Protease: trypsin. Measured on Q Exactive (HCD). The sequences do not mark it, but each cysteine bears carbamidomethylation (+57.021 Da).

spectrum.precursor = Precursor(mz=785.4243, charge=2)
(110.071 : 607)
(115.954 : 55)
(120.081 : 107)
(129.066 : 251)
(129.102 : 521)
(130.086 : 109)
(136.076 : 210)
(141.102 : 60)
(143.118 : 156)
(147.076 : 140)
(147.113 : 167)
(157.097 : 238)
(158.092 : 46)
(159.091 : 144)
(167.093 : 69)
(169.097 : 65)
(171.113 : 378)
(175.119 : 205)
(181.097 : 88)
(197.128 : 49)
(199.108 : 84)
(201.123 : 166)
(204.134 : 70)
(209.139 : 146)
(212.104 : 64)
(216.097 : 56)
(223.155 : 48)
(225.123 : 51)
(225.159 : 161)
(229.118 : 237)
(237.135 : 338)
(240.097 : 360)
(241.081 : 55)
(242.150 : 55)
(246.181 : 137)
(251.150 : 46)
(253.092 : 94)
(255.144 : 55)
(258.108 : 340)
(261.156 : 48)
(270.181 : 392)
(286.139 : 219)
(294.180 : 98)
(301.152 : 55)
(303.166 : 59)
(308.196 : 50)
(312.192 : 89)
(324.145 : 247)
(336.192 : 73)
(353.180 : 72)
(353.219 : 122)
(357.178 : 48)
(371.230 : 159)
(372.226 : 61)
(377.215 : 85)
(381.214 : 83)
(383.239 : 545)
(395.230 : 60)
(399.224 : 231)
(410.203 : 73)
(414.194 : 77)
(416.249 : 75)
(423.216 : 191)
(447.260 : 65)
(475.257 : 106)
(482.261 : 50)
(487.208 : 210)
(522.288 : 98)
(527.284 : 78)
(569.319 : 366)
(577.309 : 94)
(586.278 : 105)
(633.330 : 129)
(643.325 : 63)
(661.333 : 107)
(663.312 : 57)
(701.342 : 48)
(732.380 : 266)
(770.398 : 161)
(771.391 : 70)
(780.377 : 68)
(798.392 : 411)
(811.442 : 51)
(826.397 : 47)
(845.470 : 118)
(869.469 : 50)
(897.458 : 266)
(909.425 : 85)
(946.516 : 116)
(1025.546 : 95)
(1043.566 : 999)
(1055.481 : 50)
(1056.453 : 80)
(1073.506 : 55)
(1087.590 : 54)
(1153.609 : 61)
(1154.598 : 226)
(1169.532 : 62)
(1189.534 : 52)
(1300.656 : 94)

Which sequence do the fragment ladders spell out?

Neutral precursor mass: 1568.834 Da, from m/z 785.4243 at charge 2+.

y ions read from the C-terminal end; the starting point is water plus a proton (19.018):
y1 147.113: +128.095 = K
y2 246.181: +99.068 = V
y3 383.239: +137.058 = H
y4 569.319: +186.080 = W
y5 732.380: +163.061 = Y
y6 845.470: +113.090 = L/I
y7 946.516: +101.046 = T
y8 1043.566: +97.050 = P
y10 1300.656: +257.090 = maybe C(+57.02) + P, or E + Q; order not shown
Step from the last y ion to MH+: 269.19 = maybe L/I + R; order not shown

In the b series, reading runs from the N-terminus and begins at a proton (1.007):
b2 171.113: +170.106 = maybe A + V, or G + L/I; order not shown
b3 270.181: +99.068 = V
b4 399.224: +129.043 = E
b5 527.284: +128.060 = Q

Putting the steps together: (170.106 Da)VEQPTLYWHVK. This is not a full sequence. I and L are not distinguished.

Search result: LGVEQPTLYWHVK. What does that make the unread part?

170.106: LG, 170.106 by calculation
Its calculated mass is 1568.835 Da, and the precursor gives 1568.834.

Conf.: very high, 99%
Peak identities: {"imm. H": 110.07, "y_1-H2O": 129.10, "y_1-NH3": 130.09, "imm. Y": 136.08, "a_2": 143.12, "y_1": 147.11, "imm. W": 159.09, "b_2": 171.11, "y_2": 246.18, "b_3": 270.18, "int. PTL-H2O": 294.18, "int. PTL": 312.19, "a_4": 371.23, "b_4-H2O": 381.21, "y_3": 383.24, "b_4": 399.22, "int. WHV": 423.22, "int. PTLY": 475.26, "int. YWH": 487.21, "y_8²⁺": 522.29, "b_5": 527.28, "y_4": 569.32, "y_9-H2O²⁺": 577.31, "int. YWHV": 586.28, "int. PTLYW": 661.33, "y_5": 732.38, "int. PTLYWH": 798.39, "y_6": 845.47, "y_7": 946.52, "y_8-H2O": 1025.55, "y_8": 1043.57, "y_9-H2O": 1153.61, "y_9-NH3": 1154.60, "y_10": 1300.66}
Another precursor seems to contribute: DIGAQYIIIGHSER (2+), giving y_1 175.12, b_2 229.12, b_3 286.14, b_4 357.18, y_7 811.44, y_9 1087.59